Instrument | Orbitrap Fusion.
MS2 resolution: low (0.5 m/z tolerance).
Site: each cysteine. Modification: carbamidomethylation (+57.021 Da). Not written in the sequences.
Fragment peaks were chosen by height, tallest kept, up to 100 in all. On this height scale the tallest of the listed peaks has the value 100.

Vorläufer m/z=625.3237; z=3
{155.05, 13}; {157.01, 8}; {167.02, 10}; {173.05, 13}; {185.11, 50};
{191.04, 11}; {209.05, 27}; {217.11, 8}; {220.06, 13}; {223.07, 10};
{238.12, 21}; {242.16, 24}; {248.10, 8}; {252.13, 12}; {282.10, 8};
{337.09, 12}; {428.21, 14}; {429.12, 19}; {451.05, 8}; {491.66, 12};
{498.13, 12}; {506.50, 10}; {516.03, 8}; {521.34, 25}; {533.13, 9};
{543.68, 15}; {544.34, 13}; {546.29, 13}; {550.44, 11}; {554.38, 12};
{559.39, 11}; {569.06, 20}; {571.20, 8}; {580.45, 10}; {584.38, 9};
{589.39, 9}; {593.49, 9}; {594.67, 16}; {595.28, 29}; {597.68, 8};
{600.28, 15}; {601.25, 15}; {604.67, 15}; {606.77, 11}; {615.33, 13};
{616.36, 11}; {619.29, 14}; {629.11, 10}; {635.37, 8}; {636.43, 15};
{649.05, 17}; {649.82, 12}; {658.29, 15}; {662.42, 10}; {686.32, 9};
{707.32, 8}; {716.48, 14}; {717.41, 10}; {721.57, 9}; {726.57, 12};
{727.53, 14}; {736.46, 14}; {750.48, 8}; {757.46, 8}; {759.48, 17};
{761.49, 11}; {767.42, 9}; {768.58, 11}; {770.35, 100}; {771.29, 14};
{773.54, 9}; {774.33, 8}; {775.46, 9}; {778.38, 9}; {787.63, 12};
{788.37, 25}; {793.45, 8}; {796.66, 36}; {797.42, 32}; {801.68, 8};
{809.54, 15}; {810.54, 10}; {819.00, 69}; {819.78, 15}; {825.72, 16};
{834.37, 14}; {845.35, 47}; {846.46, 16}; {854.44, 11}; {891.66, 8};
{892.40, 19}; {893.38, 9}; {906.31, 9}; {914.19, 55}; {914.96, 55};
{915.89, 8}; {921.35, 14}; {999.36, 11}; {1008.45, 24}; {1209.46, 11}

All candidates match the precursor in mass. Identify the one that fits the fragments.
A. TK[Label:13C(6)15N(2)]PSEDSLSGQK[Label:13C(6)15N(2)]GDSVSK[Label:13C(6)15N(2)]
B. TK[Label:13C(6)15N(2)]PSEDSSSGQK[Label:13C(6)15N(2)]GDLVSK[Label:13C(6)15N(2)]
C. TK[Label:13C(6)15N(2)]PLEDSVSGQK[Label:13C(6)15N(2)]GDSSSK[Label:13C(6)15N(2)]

A
Matched b and y fragment ions: 15 for A, 10 for B and 8 for C.

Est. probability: 99%
Assigned peaks: 155.05 -> y1, 242.16 -> y2, 428.21 -> y4, 600.28 -> y6, 736.46 -> y7, 921.35 -> y9, 1008.45 -> y10, 662.42 -> y13^2, 770.35 -> y15^2, 819.00 -> y16^2, 238.12 -> b2, 767.42 -> b15^2